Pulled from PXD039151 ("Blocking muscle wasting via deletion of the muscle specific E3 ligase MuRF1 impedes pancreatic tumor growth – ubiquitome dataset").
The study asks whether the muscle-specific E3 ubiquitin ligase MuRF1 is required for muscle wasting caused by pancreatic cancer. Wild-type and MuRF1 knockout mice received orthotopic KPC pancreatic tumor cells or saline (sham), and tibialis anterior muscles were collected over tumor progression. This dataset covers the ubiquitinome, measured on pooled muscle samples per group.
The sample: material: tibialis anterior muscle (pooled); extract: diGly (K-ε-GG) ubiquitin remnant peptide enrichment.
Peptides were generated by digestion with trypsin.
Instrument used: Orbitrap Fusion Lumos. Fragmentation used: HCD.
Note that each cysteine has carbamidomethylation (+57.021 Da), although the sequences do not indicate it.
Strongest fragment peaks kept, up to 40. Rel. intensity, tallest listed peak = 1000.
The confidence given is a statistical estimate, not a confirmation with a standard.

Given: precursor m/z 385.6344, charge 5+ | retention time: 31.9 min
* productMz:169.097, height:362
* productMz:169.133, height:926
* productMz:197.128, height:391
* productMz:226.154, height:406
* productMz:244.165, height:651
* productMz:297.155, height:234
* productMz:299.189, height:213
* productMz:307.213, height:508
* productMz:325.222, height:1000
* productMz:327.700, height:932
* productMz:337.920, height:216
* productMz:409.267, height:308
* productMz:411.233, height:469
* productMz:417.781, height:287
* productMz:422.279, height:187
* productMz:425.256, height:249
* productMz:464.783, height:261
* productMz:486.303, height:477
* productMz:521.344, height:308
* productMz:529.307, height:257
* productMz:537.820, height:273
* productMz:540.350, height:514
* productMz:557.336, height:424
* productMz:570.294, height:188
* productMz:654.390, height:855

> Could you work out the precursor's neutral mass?
Applying (m/z − 1.00728) × 5 yields 1923.136 Da.

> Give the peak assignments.
y2 +PK = 244.165, y3 +K[+114.0429] = 486.303, y4 +A = 557.336, y5 +P = 654.390, y5^2 = 327.700, b2 +KP = 226.154, b3 +V = 325.222, b4 +P = 422.279, b5 +V = 521.344, b8^2 +KPA = 409.267, b10^2 +QE = 537.820, b3-H2O = 307.213, b9-NH3^2 = 464.783, b10-NH3^2 = 529.307, internal-PA = 169.097, internal-PV-CO = 169.133, internal-PV = 197.128, internal-PAQ = 297.155, internal-PAK[+114.0429] = 411.233

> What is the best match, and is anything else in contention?
KPVPVKPAQEPVPAK[+114.0429]PK (very strong, 99%)

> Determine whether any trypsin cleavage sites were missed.
It has none.

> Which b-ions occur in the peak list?
b2, b3, b4, b5, b8 and b10.

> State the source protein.
Titin (Ttn, A2ASS6), residues 10665 to 10681.

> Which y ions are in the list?
y2, y3, y4 and y5.